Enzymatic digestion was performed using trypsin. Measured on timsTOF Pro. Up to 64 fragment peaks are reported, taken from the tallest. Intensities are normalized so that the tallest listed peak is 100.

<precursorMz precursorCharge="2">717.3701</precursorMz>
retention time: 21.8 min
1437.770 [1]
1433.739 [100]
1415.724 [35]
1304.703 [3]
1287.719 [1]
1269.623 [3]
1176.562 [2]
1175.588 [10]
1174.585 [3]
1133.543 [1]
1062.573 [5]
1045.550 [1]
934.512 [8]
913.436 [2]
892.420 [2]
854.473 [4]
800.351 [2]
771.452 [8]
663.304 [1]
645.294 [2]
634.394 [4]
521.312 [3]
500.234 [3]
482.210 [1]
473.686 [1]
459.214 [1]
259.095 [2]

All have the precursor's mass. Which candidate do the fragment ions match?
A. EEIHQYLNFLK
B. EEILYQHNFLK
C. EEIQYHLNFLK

Option C. The counts of b and y ions that match are 7 for A, 5 for B and 11 for C.

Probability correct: 99%
Assignments: y4 at 521.312; y5 +L at 634.394; y6 +H at 771.452; y7 +Y at 934.512; y8 +Q at 1062.573; y10 +EI at 1304.703; b2 +EE at 259.095; b4 +IQ at 500.234; b5 +Y at 663.304; b6 +H at 800.351; b7 +L at 913.436; y8-NH3 at 1045.550; b5-H2O at 645.294; b10-H2O at 1269.623; prec at 1433.739